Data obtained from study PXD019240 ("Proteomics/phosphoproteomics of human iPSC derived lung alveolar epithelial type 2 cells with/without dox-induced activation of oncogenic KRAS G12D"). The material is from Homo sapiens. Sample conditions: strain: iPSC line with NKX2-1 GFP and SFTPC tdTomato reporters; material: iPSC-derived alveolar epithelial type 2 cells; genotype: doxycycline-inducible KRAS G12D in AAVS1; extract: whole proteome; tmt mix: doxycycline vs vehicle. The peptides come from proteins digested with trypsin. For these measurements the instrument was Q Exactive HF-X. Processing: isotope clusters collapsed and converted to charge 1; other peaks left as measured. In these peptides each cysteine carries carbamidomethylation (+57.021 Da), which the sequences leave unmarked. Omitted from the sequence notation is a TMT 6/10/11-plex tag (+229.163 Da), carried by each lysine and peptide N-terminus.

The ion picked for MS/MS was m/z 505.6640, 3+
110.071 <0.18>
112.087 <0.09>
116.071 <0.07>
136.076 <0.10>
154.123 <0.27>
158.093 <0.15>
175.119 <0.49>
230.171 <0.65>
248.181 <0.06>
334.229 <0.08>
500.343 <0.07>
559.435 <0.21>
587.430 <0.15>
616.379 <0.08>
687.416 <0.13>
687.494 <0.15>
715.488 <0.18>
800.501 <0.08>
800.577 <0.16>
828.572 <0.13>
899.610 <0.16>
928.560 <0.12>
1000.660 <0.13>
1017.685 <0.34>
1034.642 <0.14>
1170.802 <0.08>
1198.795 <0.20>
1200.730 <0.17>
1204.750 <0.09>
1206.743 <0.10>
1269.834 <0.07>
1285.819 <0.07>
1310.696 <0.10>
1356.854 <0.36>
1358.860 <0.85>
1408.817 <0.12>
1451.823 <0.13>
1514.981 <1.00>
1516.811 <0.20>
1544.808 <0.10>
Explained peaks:
m/z 175.119: y1
m/z 687.416: y6
m/z 800.501: y7
m/z 715.488: b2
m/z 828.572: b3
m/z 1269.834: b7
m/z 158.093: y1-17
m/z 687.494: a2
m/z 800.577: a3
m/z 1514.981: p
m/z 112.087: imm R-17
m/z 230.171: cleaved tag
Peptide candidates:
  QKILLSQAR | 95%
Modifications: only the fixed ones
Chemical formula: C62[13C]8H125N17[15N]2O17
Calculated mass: 1513.9710 Da
Share of listed intensity explained: 41%
Bonds covered: 4 of 8
Species: Homo sapiens
Residues whose order the peaks leave open: Q1-K2, L4-Q7